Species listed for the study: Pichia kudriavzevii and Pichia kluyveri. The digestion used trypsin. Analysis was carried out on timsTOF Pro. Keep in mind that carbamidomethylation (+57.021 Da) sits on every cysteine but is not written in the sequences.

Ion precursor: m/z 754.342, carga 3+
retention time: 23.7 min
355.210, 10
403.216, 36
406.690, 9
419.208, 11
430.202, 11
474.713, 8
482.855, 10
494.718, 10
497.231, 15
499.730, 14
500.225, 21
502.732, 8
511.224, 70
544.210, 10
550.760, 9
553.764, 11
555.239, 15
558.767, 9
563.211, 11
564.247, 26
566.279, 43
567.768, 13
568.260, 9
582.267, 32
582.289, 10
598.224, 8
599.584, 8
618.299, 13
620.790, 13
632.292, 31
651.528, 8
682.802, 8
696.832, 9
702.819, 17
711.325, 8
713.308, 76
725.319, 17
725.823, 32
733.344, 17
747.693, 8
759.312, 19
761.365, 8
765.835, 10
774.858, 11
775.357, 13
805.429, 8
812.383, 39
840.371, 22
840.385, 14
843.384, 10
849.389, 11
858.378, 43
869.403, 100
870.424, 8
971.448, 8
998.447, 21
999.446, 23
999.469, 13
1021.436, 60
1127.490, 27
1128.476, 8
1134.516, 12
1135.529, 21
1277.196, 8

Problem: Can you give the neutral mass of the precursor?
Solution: 2260.004 Da [(m/z − 1.00728) × 3].

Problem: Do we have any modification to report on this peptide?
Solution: Yes, as follows: oxidation on M16.

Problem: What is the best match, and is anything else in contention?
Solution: GDGAHSSFVYLEEGVM(ox)YPMR (prob. 98%)

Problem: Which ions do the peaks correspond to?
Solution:
403.216,y3
406.690,y6(2+)
499.730,y8(2+)
511.224,b10(2+)
555.239,y9-18(2+)
558.767,b11-18(2+)
564.247,y9(2+)
566.279,y4
567.768,b11(2+)
620.790,y10(2+)
632.292,b12(2+)
713.308,y5
725.319,b14(2+)
759.312,b8
765.835,b15-18(2+)
774.858,b15(2+)
775.357,b15(2+) isotope
812.383,y6
840.371,b9-18
858.378,b9
869.403,y7
998.447,y8
999.446,y8 isotope
1021.436,b10
1127.490,y9
1134.516,b11

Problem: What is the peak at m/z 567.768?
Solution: m/z 567.768 = b11(2+); the first 11 residues (GDGAHSSFVYL), charge 2+.

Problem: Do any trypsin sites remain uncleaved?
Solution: Missed sites: 0.

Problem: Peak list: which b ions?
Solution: b8, b9, b10, b11, b12, b14 and b15.